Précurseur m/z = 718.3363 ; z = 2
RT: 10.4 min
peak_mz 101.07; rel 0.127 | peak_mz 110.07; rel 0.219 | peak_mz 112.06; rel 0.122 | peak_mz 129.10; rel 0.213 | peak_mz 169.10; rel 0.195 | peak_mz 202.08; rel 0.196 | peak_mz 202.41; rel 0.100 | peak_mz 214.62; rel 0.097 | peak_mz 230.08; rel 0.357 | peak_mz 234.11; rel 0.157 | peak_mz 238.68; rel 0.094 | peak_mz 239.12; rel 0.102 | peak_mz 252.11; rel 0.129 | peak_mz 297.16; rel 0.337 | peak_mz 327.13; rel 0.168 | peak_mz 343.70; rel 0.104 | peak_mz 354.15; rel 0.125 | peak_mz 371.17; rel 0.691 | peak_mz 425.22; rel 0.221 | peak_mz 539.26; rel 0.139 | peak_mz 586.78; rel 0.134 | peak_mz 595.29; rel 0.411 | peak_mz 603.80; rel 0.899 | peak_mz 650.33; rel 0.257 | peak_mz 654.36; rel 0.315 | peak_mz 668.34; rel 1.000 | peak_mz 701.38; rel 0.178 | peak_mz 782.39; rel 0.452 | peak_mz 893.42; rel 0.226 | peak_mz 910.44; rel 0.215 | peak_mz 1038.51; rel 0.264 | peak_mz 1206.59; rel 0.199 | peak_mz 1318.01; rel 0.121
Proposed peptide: NDPAQQNPSIHTN - 99%
PTMs: none | Monoisotopic mass: 1434.6488 Da | Explained intensity: 80% | Backbone bonds with an ion: 8 of 12 | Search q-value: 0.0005 | From protein: Rhodanese-related sulfurtransferase (SAMN02745219_00175, A0A1M6AJZ1) | Residues: 89-101 | Measured neutral mass: 1434.658 Da | Specificity: one end was not made by the enzyme | Stretches of unproven order: N1-D2, P8-I10, T12-N13
Identified fragments:
101.07 → Imm-Q
110.07 → Imm-H
169.10 → int. PA
202.08 → a2
230.08 → b2
234.11 → y2
239.12 → int. HT
297.16 → int. PAQ
327.13 → b3
354.15 → y3-NH3
371.17 → y3
425.22 → int. PAQQ
595.29 → y11-NH3++
603.80 → y11++
650.33 → y6-H2O
668.34 → y6
782.39 → y7
893.42 → y8-NH3
910.44 → y8
1038.51 → y9
1206.59 → y11

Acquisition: The sample was sourced from Desulfofundulus sp. TPOSR. Sample details: strain: TPOSR (DSM 110707); genome: GCF_011393055.1; material: cells; treatment: methanol (20 mM) as electron donor; time: mid-exponential phase. Proteins were cut into peptides with trypsin. Mass spectrometer Orbitrap Exploris 480, fragmentation HCD.